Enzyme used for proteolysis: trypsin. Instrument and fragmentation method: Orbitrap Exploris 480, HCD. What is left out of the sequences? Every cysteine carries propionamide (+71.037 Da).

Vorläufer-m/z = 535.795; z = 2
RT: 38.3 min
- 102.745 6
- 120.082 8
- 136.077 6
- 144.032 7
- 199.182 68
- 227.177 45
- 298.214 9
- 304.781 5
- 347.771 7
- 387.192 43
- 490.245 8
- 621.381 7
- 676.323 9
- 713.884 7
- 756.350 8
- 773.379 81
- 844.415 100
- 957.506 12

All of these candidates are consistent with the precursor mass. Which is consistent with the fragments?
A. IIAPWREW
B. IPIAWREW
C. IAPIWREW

Which one? A, IIAPWREW. Matched b and y ions by option: 8 for A, 3 for B and 3 for C.

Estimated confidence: confident
Annotated peaks:
ion	m/z
y3 +REW	490.25
y4 +W	676.32
y5 +P	773.38
y5²⁺	387.19
y6 +A	844.42
y7 +I	957.51
b2 +II	227.18
b3 +A	298.21
y5-NH3	756.35
a2	199.18